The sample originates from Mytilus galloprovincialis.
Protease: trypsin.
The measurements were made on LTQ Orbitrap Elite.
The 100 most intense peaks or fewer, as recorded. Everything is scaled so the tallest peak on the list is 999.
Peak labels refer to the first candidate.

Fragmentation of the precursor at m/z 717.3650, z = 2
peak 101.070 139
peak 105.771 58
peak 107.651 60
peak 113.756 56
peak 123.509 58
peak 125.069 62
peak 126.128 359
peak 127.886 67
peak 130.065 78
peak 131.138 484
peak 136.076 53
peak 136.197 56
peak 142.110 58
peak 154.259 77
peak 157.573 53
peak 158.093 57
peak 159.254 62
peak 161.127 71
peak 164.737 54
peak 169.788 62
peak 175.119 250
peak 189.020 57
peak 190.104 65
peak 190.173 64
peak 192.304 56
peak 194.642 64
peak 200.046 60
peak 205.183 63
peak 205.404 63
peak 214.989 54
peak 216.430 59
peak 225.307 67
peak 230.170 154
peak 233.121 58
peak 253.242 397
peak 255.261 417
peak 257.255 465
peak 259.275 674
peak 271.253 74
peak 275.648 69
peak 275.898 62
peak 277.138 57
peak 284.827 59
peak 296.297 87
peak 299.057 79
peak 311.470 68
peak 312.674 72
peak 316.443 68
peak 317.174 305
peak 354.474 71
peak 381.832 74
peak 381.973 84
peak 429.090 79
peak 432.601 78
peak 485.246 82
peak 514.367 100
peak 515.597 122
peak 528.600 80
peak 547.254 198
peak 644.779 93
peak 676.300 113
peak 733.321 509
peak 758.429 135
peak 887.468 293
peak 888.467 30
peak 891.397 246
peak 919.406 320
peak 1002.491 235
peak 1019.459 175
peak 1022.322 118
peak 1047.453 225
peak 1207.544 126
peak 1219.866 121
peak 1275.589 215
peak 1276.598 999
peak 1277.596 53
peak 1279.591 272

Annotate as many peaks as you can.
101.07 immonium Q, 126.13 tag reporter, 131.14 tag reporter, 158.09 y1-NH3, 175.12 y1, 230.17 whole tag, 485.25 int. GWQI, 547.25 b3, 676.30 b4, 733.32 b5, 758.43 y6, 887.47 y7, 888.47 y7 iso1, 891.40 a6, 919.41 b6, 1002.49 y8, 1019.46 a7, 1047.45 b7

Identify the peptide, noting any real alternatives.
[TMT6plex]-SDDEGWQIVR
Match probability: 99%

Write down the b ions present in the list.
b3, b4, b5, b6 and b7.

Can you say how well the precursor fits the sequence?
With a calculated m/z of 717.3648, the error comes to +0.3 ppm.

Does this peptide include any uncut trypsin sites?
No missed sites.

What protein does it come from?
Uncharacterized protein (MGAL_10B062541, A0A8B6C256), residues 71 to 80.